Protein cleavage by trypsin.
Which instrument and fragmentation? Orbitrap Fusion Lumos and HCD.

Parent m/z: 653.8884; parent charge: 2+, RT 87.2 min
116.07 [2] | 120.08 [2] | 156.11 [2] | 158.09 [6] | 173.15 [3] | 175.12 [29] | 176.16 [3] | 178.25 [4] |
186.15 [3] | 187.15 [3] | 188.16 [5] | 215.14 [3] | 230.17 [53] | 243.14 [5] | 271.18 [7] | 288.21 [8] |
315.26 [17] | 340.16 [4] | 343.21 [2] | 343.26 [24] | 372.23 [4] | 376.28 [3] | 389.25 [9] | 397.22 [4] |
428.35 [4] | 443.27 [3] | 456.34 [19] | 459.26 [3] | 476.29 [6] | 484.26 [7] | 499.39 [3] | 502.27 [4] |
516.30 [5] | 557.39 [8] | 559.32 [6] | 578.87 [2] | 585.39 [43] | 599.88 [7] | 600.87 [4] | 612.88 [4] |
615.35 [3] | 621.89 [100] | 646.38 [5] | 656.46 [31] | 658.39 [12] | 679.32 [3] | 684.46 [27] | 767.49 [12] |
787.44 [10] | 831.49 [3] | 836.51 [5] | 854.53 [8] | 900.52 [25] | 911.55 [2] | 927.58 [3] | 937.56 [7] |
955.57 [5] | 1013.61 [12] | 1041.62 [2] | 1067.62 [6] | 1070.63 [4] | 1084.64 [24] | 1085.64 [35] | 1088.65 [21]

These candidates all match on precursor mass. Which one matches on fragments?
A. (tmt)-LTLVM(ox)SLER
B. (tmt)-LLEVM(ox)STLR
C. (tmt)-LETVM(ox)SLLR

Answer: B
Ion matches (b and y): 4 for A, 9 for B and 3 for C.

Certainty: near certain
Labelled peaks:
175.12 y1
288.21 y2
389.25 y3
476.29 y4
343.26 b1
456.34 b2
585.39 b3
684.46 b4
831.49 b5
158.09 y1-17
271.18 y2-17
372.23 y3-17
459.26 y4-17
559.32 y5-64
658.39 y6-64
787.44 y7-64
767.49 b5-64
854.53 b6-64
900.52 b6-18
955.57 b7-64
315.26 a1
428.35 a2
557.39 a3
656.46 a4
621.89 precursor-64^2
230.17 whole tag